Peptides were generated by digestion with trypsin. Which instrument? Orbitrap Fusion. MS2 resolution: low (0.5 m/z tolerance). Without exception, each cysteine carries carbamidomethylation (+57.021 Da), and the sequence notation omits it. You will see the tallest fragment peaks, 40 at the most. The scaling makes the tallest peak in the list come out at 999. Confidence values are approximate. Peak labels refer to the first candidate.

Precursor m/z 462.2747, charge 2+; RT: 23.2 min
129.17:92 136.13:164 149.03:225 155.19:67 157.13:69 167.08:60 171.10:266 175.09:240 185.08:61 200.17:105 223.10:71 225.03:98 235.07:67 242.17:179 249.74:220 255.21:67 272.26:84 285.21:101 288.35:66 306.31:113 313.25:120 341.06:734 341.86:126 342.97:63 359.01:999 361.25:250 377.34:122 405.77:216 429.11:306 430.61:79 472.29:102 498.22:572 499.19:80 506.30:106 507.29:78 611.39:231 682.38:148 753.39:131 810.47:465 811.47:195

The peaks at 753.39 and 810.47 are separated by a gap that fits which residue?
The residue matching the gap of 57.08 is glycine (G), residue mass 57.02.

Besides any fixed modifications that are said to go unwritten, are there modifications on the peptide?
No, there is none to report.

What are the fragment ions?
y_1-H2O (157.13), b_2 (171.10), y_1 (175.09), b_3 (242.17), y_4^2+ (249.74), a_4 (285.21), y_5^2+ (306.31), b_4 (313.25), y_3 (361.25), y_7^2+ (377.34), y_8^2+ (405.77), y_4 (498.22), y_4 isotope (499.19), y_5 (611.39), y_6 (682.38), y_7 (753.39), y_8 (810.47), y_8 isotope (811.47)

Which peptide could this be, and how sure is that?
* IGAAIHSVR: 0.99

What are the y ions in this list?
y1, y3, y4, y5, y6, y7 and y8.

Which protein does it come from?
Formiminoglutamate deiminase (hutF, A0QRN5), residues 196 to 204.

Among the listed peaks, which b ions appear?
b2, b3 and b4.